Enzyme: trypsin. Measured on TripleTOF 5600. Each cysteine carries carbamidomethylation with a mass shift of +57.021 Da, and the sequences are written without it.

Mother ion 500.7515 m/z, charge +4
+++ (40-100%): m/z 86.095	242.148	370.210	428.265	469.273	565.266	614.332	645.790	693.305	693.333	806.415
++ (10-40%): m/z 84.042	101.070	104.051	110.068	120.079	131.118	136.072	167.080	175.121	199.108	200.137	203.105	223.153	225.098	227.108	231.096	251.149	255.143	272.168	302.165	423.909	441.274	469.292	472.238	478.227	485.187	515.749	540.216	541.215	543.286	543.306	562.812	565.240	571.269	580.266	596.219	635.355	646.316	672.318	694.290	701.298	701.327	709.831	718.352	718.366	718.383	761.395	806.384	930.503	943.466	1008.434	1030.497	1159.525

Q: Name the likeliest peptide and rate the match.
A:
* LQQVLQMESHIQSTSDR 0.99

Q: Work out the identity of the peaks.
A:
86.095: imm(L/I)
101.070: imm(Q)
104.051: imm(M)
175.121: y1
225.098: internal SH
242.148: b2
251.149: internal HI
370.210: b3
469.273: b4
472.238: y8^2
478.227: y4
515.749: y9^2
565.266: y5
571.269: y10-18^2
580.266: y10^2
645.790: y11^2
693.305: y6
701.298: y12-17^2
709.831: y12^2
718.366: b12^2
806.415: y7
943.466: y8
1030.497: y9
1159.525: y10

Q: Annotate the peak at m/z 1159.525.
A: The signal at m/z 1159.525 is annotated y10: the last 10 residues (ESHIQSTSDR), charge 1+.

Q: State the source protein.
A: Importin subunit beta-1 (KPNB1, Q14974), residues 558 to 574.